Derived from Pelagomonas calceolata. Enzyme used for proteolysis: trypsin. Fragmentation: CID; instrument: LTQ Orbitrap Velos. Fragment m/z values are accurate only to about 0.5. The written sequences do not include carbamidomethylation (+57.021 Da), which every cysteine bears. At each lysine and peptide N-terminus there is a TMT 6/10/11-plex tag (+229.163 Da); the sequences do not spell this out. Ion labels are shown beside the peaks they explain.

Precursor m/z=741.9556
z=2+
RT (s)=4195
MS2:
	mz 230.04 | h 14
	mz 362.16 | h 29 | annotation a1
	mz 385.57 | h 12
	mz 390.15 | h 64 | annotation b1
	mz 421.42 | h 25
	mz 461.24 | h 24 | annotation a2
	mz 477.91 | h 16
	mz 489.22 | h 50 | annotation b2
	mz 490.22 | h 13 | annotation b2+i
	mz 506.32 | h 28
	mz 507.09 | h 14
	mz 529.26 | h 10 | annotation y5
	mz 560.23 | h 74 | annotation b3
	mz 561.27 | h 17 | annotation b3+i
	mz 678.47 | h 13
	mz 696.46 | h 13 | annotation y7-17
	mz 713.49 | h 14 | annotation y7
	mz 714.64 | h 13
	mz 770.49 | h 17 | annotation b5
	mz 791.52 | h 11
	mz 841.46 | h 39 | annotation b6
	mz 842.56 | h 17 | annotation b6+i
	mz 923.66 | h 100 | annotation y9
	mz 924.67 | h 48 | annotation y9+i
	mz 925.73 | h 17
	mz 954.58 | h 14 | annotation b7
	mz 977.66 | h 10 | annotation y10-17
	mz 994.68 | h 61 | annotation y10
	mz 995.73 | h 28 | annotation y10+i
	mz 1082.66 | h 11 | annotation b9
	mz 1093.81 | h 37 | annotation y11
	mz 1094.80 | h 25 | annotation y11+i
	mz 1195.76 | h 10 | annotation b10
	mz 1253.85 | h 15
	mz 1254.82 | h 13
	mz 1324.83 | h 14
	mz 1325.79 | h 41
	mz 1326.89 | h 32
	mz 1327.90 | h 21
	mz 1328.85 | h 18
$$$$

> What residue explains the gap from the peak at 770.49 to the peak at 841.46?
The step is 70.97; alanine (A) has residue mass 71.04 and matches it.

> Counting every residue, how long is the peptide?
Residues: 12.

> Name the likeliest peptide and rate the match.
1. CVAPLALGALLR (prob. 0.99)